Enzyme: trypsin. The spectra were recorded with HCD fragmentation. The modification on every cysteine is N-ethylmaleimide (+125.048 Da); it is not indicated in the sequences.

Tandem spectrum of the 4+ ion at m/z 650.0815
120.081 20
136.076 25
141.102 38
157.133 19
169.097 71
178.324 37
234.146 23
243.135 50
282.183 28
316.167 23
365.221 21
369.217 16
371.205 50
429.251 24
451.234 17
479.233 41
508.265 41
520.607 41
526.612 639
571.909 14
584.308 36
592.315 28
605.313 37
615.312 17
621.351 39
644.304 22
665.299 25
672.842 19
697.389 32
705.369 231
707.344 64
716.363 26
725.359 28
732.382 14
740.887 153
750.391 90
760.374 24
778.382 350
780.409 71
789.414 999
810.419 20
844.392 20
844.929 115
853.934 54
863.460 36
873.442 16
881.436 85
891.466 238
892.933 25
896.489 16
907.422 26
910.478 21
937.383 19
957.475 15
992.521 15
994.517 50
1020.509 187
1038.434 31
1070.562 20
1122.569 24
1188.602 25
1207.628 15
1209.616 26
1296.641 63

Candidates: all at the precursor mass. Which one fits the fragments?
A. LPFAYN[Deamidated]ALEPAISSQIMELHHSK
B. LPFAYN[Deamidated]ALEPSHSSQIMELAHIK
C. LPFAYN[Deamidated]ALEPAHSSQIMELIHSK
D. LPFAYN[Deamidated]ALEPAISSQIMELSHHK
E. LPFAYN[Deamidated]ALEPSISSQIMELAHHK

Best fit: A

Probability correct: 98%
Ion assignments:
- 789.414: y14^2
- 526.612: y14^3
- 778.382: b7
- 891.466: b8
- 705.369: y12^2
- 1020.509: b9
- 740.887: y13^2
- 844.929: y15-H2O^2
- 750.391: y6
- 881.436: y7
- 169.097: int(PA)
- 780.409: y14-H2O^2
- 707.344: b6
- 1296.641: y11
- 853.934: y15^2
- 243.135: int(LE)
- 371.205: y3
- 994.517: y8
- 508.265: y4
- 479.233: int(PFAY)
- 621.351: y5
- 141.102: int(PA-CO)
- 605.313: y10^2
- 584.308: int(PAISSQ)
- 592.315: b5
- 282.183: int(PAI)
- 1209.616: y10
- 1188.602: b11
- 136.076: imm Y
- 665.299: int(PFAYN[Deamidated]A)
- 429.251: b4
- 760.374: b7-H2O
- 1122.569: y9
- 234.146: y2
- 316.167: int(PFA)
- 910.478: y16^2
- 120.081: imm F
- 369.217: int(PAIS)
- 992.521: a9
- 732.382: y6-H2O